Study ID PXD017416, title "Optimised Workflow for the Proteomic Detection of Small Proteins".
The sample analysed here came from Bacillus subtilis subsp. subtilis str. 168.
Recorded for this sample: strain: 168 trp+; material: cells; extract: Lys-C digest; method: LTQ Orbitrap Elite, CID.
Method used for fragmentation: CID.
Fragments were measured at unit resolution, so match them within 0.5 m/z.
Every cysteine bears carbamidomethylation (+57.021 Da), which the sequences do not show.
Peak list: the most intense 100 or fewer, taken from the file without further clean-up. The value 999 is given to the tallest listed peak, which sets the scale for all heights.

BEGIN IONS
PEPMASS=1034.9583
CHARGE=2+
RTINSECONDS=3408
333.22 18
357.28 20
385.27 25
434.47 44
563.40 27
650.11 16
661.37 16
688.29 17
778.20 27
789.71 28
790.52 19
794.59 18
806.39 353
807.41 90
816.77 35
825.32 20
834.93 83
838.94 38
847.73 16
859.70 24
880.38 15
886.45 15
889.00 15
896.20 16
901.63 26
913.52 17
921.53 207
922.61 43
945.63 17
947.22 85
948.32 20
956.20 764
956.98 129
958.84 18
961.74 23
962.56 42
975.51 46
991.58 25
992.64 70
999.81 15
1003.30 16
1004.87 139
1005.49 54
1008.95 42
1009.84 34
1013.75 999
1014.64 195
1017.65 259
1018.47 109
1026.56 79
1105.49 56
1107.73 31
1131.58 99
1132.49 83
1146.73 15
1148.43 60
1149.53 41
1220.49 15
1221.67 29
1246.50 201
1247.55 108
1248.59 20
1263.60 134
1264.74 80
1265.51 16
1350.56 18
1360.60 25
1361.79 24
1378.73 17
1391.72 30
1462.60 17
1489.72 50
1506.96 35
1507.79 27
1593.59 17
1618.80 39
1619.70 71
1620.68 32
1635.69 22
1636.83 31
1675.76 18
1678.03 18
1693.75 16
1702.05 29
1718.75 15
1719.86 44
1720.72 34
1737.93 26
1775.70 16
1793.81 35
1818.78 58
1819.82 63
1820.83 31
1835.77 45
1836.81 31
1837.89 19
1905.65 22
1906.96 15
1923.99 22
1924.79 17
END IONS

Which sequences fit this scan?
(carb)-DGGELYQRADDNEETVSK
Assignment confidence: highly likely, 85%
Also possible: n/a

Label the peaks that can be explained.
333.22 -> y3, 563.40 -> y5, 806.39 -> y7 or b7, 921.53 -> y8, 922.61 -> y8 iso1, 947.22 -> y17-H2O^2, 956.20 -> y17^2, 962.56 -> b8, 1005.49 -> a9, 1131.58 -> b10-NH3, 1132.49 -> b10-NH3 iso1, 1148.43 -> b10, 1149.53 -> b10 iso1, 1246.50 -> b11-NH3, 1247.55 -> b11-NH3 iso1, 1263.60 -> y11 or b11, 1360.60 -> b12-NH3, 1361.79 -> b12-NH3 iso1, 1391.72 -> y12, 1489.72 -> b13-NH3, 1618.80 -> b14-NH3, 1635.69 -> b14, 1718.75 -> b15-H2O, 1818.78 -> b16-NH3, 1819.82 -> b16-NH3 iso1, 1835.77 -> b16

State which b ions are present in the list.
b8, b10, b14 and b16.